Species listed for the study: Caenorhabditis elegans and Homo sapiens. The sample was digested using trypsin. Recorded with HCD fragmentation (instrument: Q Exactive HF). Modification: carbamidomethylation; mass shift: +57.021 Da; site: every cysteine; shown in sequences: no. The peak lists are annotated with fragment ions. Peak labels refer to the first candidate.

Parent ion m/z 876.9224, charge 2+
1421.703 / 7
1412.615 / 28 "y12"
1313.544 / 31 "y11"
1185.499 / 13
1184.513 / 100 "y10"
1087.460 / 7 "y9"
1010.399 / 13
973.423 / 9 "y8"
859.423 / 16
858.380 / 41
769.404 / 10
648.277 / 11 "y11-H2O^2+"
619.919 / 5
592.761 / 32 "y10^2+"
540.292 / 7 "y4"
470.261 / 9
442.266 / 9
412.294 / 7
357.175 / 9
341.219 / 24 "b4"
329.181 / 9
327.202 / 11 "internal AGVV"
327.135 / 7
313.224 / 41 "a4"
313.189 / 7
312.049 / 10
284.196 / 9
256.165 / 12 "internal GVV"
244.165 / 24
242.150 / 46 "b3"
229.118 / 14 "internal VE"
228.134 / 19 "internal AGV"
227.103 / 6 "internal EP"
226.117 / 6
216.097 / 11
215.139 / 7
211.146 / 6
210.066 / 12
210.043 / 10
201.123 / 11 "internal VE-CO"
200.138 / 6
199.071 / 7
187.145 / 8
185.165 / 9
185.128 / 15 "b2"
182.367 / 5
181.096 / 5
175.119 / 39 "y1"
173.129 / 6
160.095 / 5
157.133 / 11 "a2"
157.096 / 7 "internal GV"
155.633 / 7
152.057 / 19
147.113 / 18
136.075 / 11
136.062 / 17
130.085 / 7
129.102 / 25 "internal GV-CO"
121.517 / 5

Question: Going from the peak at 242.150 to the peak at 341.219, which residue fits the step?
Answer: gap=99.069; residue=valine (V); residue mass=99.068

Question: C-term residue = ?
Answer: R (arginine).

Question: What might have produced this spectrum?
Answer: LAGVVEPNDGTCHLDR, very strong

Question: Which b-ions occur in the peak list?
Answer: b2, b3 and b4.

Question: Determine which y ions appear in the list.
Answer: y1, y4, y8, y9, y10, y11 and y12.

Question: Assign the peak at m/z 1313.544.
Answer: mz=1313.544; ion=y11; description=the last 11 residues (EPNDGTCHLDR), charge 1+

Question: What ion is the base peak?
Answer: m/z 1184.513 is due to y10, that is, the last 10 residues (PNDGTCHLDR), charge 1+.